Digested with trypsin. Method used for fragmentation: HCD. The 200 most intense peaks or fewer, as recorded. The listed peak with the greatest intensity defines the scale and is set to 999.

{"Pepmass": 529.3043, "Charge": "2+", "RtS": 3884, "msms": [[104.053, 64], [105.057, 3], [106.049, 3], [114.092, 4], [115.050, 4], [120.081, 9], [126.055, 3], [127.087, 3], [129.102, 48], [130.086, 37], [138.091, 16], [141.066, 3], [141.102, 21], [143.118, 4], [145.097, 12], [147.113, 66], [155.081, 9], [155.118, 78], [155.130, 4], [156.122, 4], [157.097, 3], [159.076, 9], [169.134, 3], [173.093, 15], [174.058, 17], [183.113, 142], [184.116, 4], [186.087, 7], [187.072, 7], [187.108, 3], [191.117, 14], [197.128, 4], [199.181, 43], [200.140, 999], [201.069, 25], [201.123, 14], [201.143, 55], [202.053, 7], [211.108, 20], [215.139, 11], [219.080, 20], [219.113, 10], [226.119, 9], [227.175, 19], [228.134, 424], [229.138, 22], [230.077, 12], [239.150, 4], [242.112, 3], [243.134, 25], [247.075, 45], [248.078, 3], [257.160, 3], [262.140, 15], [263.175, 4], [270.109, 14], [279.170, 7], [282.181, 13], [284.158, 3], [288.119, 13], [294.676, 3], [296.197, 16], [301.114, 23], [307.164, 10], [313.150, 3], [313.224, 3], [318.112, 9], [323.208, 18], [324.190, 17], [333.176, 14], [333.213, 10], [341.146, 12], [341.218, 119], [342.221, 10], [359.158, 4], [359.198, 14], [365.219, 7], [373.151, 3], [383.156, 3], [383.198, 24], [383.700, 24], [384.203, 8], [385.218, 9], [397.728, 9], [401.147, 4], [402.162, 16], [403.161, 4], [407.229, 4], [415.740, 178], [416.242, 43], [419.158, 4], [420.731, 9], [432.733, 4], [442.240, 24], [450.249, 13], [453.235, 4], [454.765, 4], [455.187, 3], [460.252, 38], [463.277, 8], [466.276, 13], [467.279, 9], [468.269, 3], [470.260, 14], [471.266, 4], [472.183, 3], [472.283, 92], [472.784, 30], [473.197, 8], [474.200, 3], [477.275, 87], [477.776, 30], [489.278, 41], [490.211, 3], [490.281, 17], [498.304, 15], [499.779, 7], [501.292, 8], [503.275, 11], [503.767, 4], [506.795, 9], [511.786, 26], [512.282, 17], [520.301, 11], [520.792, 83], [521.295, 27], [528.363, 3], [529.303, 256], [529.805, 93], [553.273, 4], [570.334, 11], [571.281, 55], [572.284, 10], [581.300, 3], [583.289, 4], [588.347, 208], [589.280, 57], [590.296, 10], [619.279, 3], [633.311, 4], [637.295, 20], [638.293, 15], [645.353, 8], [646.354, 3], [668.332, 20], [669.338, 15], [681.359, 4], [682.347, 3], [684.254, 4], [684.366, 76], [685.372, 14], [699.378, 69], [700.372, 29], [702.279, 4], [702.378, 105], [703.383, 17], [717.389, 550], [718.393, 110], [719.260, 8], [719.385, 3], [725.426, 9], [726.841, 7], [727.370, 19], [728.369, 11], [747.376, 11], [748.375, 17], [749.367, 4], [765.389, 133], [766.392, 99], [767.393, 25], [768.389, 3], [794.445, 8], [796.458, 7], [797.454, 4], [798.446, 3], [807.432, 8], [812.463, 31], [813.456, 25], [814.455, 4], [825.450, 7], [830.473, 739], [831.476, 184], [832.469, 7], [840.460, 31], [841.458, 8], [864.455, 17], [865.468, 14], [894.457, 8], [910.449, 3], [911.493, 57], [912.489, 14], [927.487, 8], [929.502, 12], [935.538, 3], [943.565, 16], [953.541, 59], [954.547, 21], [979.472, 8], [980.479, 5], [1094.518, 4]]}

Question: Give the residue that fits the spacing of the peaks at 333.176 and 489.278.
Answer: Delta = 156.102; match: arginine (R) (residue mass 156.101).

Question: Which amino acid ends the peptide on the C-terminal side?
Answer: Lysine, symbol K.

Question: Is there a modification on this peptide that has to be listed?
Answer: No modifications to list.

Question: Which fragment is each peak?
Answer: a2 = 200.140 | y7 = 830.473 | y6 = 717.389 | b2 = 228.134 | precursor(2+) = 529.303 | y5 = 588.347 | y7 iso1 = 831.476 | y7(2+) = 415.740 | b3 = 341.218 | y6 iso1 = 718.393 | precursor(2+) iso1 = 529.805 | y8(2+) = 472.283 | precursor-NH3(2+) = 520.792 | y6-H2O = 699.378 | y1 = 147.113 | b8 = 911.493 | a2 iso1 = 201.143 | y1-H2O = 129.102 | y7(2+) iso1 = 416.242 | internal LI-CO = 199.181 | y4 = 489.278 | y1-NH3 = 130.086 | y7-H2O = 812.463 | y8(2+) iso1 = 472.784 | precursor-NH3(2+) iso1 = 521.295 | internal IE = 243.134 | internal VRAD = 442.240 | b2 iso1 = 229.138 | b2-NH3 = 211.108 | internal LI = 227.175 | b3-H2O = 323.208 | y4 iso1 = 490.281 | b3-NH3 = 324.190 | y8 = 943.565 | y2 = 262.140 | internal IEVR = 498.304 | b4 = 470.260 | b8 iso1 = 912.489 | y3 = 333.176 | y6(2+) = 359.198 | y5-H2O = 570.334 | internal IE-CO = 215.139 | precursor-H2O(2+) = 520.301 | b3 iso1 = 342.221 | b6 = 725.426 | internal EVR = 385.218 | internal AD-CO = 159.076 | y8-H2O(2+) = 463.277 | internal AD = 187.072 | y7-NH3(2+) = 407.229 | y4-H2O = 471.266 | b4-NH3 = 453.235 | a3 = 313.224 | y5(2+) = 294.676

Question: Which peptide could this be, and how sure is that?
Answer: NLIEVRADK (prob. 99%)

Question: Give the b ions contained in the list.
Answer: b2, b3, b4, b6 and b8.

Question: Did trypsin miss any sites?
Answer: 1 missed, following R6.

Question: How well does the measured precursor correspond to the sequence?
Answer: Compared with the calculated m/z (529.3037), the error amounts to +1.2 ppm.